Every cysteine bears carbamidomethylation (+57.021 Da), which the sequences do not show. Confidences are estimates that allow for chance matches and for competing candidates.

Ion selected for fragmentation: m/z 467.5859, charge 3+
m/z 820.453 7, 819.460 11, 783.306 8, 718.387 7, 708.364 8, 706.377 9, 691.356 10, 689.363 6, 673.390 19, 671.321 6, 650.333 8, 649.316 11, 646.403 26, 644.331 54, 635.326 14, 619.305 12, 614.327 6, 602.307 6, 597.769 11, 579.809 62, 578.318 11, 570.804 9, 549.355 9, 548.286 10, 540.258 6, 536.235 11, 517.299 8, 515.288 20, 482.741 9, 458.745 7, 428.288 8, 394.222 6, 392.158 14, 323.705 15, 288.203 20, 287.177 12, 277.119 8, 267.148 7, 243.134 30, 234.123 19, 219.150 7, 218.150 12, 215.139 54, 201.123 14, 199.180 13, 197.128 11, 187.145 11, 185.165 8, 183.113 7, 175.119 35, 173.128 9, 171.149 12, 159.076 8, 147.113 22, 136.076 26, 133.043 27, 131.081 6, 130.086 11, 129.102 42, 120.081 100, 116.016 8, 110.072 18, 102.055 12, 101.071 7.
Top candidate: LEELEVDRELR [very high, 99%]
Modifications: none
Calculated mass: 1399.7307 Da
Bonds covered: 8 of 10
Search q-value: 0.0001
Measured neutral mass: 1399.736 Da
Residues whose order the peaks leave open: V6-D7, R8-E9
Matched peaks: immonium E at 102.055 | y1 at 175.119 | a2 at 215.139 | b2 at 243.134 | y4^2 at 287.177 | y2 at 288.203 | y6^2 at 394.222 | y7^2 at 458.745 | y8^2 at 515.288 | y9-H2O^2 at 570.804 | y9^2 at 579.809 | y10-H2O^2 at 635.326 | y10^2 at 644.331

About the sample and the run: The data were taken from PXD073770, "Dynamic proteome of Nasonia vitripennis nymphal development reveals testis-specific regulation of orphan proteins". The specimen is from Nasonia vitripennis. Protein cleavage by trypsin. Data were collected on Q Exactive HF.